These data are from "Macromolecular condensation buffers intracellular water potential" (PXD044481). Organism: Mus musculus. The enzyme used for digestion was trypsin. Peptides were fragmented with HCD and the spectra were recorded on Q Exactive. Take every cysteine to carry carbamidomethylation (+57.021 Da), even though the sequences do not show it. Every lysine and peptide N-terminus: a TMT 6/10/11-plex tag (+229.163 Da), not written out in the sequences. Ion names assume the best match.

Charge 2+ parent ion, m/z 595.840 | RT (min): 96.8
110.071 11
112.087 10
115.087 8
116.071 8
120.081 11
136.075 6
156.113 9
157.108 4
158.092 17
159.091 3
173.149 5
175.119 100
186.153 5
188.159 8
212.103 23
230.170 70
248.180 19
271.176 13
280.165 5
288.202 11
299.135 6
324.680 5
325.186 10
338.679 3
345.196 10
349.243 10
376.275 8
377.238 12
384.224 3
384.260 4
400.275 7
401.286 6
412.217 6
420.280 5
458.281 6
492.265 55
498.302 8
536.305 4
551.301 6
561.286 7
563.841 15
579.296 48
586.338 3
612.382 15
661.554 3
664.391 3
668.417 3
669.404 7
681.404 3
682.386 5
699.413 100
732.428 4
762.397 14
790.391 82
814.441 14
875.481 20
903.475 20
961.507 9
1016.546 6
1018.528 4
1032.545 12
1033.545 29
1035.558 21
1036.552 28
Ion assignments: y1 175.119 | y6 699.413 | b5 790.391 | cleaved tag 230.170 | b2 492.265 | b3 579.296 | internal PN 212.103 | a6 875.481 | b6 903.475 | y1-NH3 158.092 | y5 612.382 | y7 814.441 | a5 762.397 | y2-NH3 271.176 | b1 377.238 | Imm-F 120.081 | y2 288.202 | internal PNI 325.186 | Imm-R-NH3 112.087 | a1 349.243 | y4-NH3 498.302 | b3-H2O 561.286 | internal SPNI 412.217 | internal SPN 299.135 | y3 401.286 | a3 551.301 | y6-NH3 682.386 | y1-H2O 157.108 | y3-NH3 384.260 | y6-H2O 681.404
Ranked matches:
* FDSPNILR (0.99)
Modified residues: only the fixed ones | Molecular formula: C51[13C]4H88N13[15N]O15 | Calculated monoisotopic mass: 1189.6658 Da | Bond coverage: 6 of 7 | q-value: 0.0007 | Source protein: Mixed lineage kinase domain-like protein (Mlkl, Q9D2Y4) | Location: 246-253 | Observed mass: 1189.665 Da